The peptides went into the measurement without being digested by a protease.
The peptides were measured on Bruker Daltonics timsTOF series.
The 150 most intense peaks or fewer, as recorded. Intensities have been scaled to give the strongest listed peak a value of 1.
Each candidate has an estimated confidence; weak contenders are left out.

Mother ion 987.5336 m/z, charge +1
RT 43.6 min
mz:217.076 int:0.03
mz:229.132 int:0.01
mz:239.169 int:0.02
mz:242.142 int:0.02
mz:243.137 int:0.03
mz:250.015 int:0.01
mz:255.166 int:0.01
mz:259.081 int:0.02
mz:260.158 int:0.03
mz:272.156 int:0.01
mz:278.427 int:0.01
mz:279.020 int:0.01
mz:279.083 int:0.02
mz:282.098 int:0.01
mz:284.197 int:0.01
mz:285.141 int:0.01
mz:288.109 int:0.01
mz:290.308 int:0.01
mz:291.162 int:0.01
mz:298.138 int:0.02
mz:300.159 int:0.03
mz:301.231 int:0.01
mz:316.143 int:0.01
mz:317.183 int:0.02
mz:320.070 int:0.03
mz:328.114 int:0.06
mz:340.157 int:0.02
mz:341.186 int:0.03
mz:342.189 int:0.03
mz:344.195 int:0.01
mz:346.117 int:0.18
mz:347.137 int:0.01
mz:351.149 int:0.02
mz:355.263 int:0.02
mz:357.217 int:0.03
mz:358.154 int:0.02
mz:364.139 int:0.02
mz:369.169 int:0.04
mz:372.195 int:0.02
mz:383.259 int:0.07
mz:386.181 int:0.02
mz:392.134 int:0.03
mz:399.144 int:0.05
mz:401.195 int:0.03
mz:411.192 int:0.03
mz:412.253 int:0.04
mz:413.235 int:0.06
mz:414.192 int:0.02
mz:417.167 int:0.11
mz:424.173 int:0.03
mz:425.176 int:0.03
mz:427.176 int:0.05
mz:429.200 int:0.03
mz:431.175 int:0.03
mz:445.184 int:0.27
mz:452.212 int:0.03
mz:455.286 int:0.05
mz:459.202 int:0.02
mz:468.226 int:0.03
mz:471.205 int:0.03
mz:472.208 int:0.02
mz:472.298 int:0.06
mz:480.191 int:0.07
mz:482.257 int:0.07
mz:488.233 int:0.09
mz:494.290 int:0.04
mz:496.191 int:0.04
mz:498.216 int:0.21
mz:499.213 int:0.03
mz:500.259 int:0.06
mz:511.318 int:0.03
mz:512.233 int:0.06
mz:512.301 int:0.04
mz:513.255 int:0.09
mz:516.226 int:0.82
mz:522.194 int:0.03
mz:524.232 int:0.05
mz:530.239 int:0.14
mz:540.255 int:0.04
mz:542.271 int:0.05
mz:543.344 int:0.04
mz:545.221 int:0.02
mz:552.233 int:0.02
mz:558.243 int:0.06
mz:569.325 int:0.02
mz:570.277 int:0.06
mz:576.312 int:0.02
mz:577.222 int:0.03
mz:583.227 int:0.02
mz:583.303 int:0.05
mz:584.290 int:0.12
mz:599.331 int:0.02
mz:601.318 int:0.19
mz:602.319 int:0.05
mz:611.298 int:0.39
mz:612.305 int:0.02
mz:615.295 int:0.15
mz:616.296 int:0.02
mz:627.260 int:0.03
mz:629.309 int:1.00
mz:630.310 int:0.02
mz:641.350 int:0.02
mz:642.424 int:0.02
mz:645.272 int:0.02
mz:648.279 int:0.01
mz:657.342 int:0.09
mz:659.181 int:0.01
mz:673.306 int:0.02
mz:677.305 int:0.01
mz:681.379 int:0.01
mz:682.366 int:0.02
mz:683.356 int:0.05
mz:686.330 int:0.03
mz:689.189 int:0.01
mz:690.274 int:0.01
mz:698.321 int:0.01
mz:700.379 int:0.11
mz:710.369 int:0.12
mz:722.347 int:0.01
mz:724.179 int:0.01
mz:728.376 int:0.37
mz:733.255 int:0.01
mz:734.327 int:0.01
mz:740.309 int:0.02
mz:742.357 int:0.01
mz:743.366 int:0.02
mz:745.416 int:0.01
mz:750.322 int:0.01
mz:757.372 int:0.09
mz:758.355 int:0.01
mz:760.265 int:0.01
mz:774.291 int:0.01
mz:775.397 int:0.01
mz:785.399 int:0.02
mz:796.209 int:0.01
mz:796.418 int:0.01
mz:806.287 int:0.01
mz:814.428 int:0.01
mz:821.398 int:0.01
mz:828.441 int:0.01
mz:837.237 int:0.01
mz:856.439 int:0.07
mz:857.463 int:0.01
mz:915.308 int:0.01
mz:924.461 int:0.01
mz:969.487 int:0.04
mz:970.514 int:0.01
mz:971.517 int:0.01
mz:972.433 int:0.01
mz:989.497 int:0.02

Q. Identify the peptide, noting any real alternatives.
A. SEEVALVQL (95%)

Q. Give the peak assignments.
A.
b2 217.076
y2 260.158
VAL internal 284.197
b3 346.117
EEV internal 358.154
VALV internal 383.259
ALVQ internal 412.253
EVAL internal 413.235
b4-H2O 427.176
EEVA internal 429.200
b4 445.184
y4-NH3 455.286
y4 472.298
a5 488.233
b5-H2O 498.216
b5-H2O isotope 499.213
b5 516.226
y5 543.344
a6 601.318
a6 isotope 602.319
b6-H2O 611.298
b6-H2O isotope 612.305
b6 629.309
b6 isotope 630.310
y6 642.424
a7 700.379
b7-H2O 710.369
b7 728.376
a8 828.441
b8 856.439
prec-H2O 969.487
prec-NH3 970.514
prec-NH3 isotope 971.517

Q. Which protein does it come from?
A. V-type proton ATPase 116 kDa subunit a 3 (TCIRG1, Q13488), residues 7 to 15.

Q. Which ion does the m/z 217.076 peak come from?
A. Assignment for m/z 217.076: b2, i.e. the first 2 residues (SE), charge 1+.

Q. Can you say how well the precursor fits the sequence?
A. -2.1 ppm, based on a calculated m/z of 987.5357.